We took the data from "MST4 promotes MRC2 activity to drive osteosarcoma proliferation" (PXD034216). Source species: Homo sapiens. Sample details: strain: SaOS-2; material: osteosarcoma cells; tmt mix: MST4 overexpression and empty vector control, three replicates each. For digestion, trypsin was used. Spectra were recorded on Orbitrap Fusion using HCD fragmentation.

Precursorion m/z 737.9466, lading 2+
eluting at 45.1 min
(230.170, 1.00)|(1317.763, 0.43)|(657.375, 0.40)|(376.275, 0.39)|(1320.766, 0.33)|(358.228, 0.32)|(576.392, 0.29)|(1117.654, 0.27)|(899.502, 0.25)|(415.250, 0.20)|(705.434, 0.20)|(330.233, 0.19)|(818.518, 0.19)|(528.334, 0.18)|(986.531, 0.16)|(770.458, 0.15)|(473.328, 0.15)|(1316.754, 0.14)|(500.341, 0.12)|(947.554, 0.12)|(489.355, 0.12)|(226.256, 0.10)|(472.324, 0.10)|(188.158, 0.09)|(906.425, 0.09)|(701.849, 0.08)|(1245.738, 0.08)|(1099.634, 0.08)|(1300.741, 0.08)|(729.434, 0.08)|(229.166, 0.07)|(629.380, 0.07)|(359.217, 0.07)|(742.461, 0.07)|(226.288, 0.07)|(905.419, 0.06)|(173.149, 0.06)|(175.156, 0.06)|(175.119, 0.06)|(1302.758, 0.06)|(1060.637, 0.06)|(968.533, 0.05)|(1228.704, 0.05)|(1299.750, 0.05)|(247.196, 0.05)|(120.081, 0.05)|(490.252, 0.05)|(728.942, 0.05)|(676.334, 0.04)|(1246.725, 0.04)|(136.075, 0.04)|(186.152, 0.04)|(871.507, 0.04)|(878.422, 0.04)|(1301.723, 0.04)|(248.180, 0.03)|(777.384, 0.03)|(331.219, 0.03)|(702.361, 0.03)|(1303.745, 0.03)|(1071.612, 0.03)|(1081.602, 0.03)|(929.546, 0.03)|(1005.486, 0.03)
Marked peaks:
230.170,tag ion
330.233,a1
358.228,b1
376.275,y1
415.250,b2
489.355,y2
500.341,a3
528.334,b3
576.392,y3
629.380,a4
657.375,b4
705.434,y4
728.942,p-H2O 2+
729.434,p-NH3 2+
742.461,a5
770.458,b5
818.518,y5
871.507,a6
899.502,b6
929.546,y6-H2O
947.554,y6
968.533,b7-H2O
986.531,b7
1060.637,y7
1081.602,b8-H2O
1117.654,y8
Peptide: (+229.16)-QGLEIESLK(+229.16), confident, 99%
Elemental formula: C60[13C]8H117N13[15N]2O20 | Mass error: -1.5 ppm | Bonds covered: 8 of 8 | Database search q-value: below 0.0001 | Protein: Golgin subfamily B member 1 (GOLGB1, Q14789) | Species: Homo sapiens | Precursor neutral mass: 1473.879 Da | Stretches of unproven order: none